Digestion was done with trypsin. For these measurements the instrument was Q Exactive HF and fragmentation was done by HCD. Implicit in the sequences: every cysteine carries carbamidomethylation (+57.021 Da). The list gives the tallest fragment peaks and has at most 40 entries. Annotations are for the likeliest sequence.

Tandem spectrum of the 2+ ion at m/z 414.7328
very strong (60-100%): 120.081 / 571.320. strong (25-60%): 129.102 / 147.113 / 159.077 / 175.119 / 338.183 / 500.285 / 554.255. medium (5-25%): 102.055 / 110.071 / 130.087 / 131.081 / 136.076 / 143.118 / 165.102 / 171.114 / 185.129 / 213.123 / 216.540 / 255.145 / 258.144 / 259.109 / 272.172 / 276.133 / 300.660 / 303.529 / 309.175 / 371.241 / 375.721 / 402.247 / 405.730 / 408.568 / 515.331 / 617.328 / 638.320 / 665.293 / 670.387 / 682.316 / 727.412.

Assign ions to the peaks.
102.055 imm. E, 131.081 a2, 159.077 b2, 175.119 y1, 255.145 y2-NH3, 258.144 b3, 272.172 y2, 371.241 y3, 405.730 precursor-H2O 2+, 500.285 y4, 571.320 y5, 670.387 y6, 727.412 y7

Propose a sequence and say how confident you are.
  TGVAEVPR: almost certain

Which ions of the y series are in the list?
y1, y2, y3, y4, y5, y6 and y7.